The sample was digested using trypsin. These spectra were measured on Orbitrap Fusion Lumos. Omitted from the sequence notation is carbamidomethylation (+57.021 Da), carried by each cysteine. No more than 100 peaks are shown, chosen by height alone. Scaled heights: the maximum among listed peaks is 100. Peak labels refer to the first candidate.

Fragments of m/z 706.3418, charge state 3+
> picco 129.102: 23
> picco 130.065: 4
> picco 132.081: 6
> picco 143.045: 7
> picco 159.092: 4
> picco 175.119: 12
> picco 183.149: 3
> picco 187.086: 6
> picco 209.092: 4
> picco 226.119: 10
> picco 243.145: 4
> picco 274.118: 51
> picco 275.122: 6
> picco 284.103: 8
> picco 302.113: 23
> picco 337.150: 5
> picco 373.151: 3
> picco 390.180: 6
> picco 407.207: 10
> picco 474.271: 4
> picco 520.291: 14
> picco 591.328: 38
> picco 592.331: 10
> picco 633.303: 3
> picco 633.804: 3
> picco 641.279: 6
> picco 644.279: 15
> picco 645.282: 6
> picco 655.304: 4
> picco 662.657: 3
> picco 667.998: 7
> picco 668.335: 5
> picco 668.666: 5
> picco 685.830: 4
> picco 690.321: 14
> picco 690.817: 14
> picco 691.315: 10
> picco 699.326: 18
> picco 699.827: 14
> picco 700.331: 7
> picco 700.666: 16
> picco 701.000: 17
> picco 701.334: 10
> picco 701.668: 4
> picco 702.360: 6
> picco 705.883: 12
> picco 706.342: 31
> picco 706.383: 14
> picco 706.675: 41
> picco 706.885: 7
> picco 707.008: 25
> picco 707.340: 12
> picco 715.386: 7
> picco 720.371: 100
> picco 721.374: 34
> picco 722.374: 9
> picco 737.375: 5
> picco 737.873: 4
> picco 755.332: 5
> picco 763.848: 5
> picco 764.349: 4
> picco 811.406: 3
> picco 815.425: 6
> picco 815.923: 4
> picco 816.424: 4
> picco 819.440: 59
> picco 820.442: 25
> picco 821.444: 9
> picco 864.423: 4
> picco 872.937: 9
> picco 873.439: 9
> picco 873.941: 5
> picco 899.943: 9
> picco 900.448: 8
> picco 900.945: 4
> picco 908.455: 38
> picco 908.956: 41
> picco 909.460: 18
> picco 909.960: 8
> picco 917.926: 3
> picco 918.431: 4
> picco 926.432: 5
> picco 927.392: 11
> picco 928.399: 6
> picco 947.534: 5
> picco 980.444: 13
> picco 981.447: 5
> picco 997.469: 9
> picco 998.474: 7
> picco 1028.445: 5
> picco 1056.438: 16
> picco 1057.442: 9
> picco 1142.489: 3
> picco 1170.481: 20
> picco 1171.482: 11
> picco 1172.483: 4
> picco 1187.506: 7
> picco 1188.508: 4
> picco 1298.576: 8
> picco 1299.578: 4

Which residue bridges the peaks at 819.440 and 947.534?
Here the gap is 128.094, a match for lysine (K) with its residue mass of 128.095.

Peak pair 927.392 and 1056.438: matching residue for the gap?
For a gap of 129.046, the match is glutamate (E), with residue mass 129.043.

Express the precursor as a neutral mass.
Subtract 1.00728 from the m/z and multiply the result by 3: 2116.004 Da.

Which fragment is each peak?
immonium W: 159.09
y1: 175.12
internal NK: 243.15
a2: 274.12
a2+i: 275.12
b2-18: 284.10
b2: 302.11
b3: 373.15
y3-17: 390.18
y3: 407.21
y8(2+): 474.27
y4: 520.29
y5: 591.33
y5+i: 592.33
b11-17(2+): 641.28
b5: 644.28
b5+i: 645.28
internal PGEENK: 655.30
y17(3+): 668.00
y17(3+)+i: 668.34
y17(3+)+2i: 668.67
b12-18(2+): 690.32
b12-17(2+): 690.82
b12-17(2+)+i: 691.32
b12(2+): 699.33
b12(2+)+i: 699.83
b12(2+)+2i: 700.33
precursor-17(3+): 700.67
precursor-17(3+)+i: 701.00
precursor-17(3+)+2i: 701.33
precursor-17(3+)+3i: 701.67
y6-18: 702.36
precursor(3+): 706.34
precursor(3+)+i: 706.68
precursor(3+)+2i: 707.01
precursor(3+)+3i: 707.34
y6: 720.37
y6+i: 721.37
y6+2i: 722.37
y13(2+): 737.38
y13(2+)+i: 737.87
b13-17(2+): 755.33
b13(2+): 763.85
b13(2+)+i: 764.35
y14(2+): 815.43
y14(2+)+i: 815.92
y14(2+)+2i: 816.42
y7: 819.44
y7+i: 820.44
y7+2i: 821.44
y15-17(2+): 864.42
y15(2+): 872.94
y15(2+)+i: 873.44
y15(2+)+2i: 873.94
y16-17(2+): 899.94
y16-17(2+)+i: 900.45
y16-17(2+)+2i: 900.95
y16(2+): 908.46
y16(2+)+i: 908.96
y16(2+)+2i: 909.46
y16(2+)+3i: 909.96
b8: 927.39
b8+i: 928.40
y8: 947.53
a9: 1028.45
b9: 1056.44
b9+i: 1057.44
a10: 1142.49
b10: 1170.48
b10+i: 1171.48
b10+2i: 1172.48
b11: 1298.58
b11+i: 1299.58

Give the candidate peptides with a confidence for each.
DWADRPGEENKVEAITMR
Confidence: high, 99%